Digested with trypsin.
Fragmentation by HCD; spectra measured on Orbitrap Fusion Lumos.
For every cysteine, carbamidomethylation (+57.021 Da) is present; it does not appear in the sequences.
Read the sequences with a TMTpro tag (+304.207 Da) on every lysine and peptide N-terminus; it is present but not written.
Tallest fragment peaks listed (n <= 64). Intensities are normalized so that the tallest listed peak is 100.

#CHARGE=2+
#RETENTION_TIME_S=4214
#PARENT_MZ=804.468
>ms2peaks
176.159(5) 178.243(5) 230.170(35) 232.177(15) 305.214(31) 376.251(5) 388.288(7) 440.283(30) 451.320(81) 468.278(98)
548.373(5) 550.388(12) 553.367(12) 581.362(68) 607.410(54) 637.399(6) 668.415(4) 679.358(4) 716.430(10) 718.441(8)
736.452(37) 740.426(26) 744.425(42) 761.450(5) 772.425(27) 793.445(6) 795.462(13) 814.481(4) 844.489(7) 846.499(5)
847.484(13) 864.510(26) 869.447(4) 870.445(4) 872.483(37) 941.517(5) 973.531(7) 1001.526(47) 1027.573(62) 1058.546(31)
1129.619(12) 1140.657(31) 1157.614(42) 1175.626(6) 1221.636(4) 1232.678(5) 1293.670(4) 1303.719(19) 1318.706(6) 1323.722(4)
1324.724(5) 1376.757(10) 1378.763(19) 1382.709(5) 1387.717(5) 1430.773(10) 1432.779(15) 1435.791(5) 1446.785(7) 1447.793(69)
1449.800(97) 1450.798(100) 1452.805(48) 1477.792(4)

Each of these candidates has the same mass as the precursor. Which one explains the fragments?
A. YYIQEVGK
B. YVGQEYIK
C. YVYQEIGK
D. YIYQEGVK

Option D: YIYQEGVK. In terms of matched b and y ions, the counts are 10 for A, 4 for B, 4 for C and 14 for D.

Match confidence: secure, 99%
Labelled peaks:
  451.320 y1
  550.388 y2
  607.410 y3
  736.452 y4
  864.510 y5
  1027.573 y6
  1140.657 y7
  468.278 b1
  581.362 b2
  744.425 b3
  872.483 b4
  1001.526 b5
  1058.546 b6
  1157.614 b7
  718.441 y4-18
  846.499 y5-18
  847.484 y5-17
  440.283 a1
  553.367 a2
  716.430 a3
  844.489 a4
  973.531 a5
  1129.619 a7
  795.462 parent-18^2
  305.214 intact tag